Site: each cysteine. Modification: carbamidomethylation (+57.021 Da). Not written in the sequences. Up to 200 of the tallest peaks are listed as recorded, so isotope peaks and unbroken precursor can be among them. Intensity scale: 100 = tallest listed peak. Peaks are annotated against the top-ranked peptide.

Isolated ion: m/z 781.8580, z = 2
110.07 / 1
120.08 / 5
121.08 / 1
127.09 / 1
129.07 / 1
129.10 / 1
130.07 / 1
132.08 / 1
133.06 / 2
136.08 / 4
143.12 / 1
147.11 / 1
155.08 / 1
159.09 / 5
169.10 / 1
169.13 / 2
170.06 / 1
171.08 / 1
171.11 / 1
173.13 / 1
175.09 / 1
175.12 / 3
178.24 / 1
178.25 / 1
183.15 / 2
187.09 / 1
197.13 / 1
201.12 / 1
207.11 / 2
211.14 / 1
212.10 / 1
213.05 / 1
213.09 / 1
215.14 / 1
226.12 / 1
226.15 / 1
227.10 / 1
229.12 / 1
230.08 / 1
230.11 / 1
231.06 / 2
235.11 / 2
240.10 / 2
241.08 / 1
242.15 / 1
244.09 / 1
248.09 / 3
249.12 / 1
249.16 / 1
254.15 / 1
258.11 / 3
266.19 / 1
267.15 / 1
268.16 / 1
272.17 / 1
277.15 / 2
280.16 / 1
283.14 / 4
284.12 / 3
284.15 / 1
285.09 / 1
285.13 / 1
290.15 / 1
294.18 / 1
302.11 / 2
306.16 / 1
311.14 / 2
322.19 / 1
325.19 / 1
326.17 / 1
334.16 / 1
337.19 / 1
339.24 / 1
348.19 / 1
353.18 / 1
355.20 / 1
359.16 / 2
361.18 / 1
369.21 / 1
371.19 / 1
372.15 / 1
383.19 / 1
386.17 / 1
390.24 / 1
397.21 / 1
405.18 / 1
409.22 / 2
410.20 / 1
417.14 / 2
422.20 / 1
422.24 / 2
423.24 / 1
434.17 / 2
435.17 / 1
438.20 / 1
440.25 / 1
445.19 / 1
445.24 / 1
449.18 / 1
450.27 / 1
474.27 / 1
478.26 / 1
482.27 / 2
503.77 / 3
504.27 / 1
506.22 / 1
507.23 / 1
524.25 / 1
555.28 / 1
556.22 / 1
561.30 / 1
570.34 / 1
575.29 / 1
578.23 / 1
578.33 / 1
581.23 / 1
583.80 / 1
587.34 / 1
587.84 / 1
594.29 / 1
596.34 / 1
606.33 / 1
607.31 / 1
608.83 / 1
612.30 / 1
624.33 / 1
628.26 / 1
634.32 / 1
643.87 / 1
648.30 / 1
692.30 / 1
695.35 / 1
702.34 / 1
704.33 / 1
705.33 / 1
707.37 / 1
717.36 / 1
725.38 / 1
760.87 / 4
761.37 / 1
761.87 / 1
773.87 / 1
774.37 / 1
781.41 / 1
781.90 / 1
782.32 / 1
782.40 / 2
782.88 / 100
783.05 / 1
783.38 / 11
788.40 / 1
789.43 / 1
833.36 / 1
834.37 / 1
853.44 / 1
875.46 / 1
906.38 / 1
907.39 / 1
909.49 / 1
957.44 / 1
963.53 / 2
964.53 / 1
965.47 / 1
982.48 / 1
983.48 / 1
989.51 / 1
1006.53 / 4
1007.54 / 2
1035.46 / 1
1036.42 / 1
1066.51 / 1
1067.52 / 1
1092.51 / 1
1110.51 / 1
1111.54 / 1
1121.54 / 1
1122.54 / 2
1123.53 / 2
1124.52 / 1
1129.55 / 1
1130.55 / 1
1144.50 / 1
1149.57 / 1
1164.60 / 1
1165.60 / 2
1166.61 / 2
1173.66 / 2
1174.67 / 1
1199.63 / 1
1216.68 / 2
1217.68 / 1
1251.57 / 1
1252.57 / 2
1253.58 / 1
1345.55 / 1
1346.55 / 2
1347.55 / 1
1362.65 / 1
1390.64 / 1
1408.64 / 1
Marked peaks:
mz,ion
120.08,immonium F
121.08,immonium F isotope
133.06,y1
159.09,immonium W
230.08,y2-H2O
230.11,a2
231.06,y2-NH3
240.10,b2-H2O
241.08,b2-NH3
248.09,y2
254.15,internal GPV
258.11,b2
268.16,internal LGP
353.18,b3-H2O
355.20,internal GPVT
359.16,internal TQE
371.19,b3
405.18,internal QEF
410.20,b4-H2O
417.14,y3-NH3
434.17,y3
435.17,y3 isotope
449.18,internal FWD
506.22,internal TQEF
507.23,internal TQEF isotope
555.28,internal PVTQE
578.23,internal EFWD
581.23,y4
596.34,a6
606.33,b6-H2O
607.31,b6-NH3
624.33,b6
702.34,internal PVTQEF
707.37,b7-H2O
725.38,b7
853.44,b8
982.48,b9
983.48,b9 isotope
1111.54,b10-H2O
1129.55,b10
1130.55,b10 isotope
Putative IDs:
  EQLGPVTQEFWDN, probability 0.99
Mods: none; Monoisotopic mass: 1561.7049 Da; Mass error: -2.2 ppm; Backbone bonds with an ion: 9 of 12; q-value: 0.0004; Observed mass: 1561.701 Da

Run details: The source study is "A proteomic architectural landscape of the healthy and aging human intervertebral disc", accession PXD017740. Material from Homo sapiens was analysed. Sample details: material: intervertebral disc; extract: 4M guanidine hydrochloride extract, tryptic peptides; fraction: high pH reversed-phase fraction 2. Peptides were generated by digestion with trypsin. Instrument and fragmentation method: Orbitrap Fusion Lumos, HCD.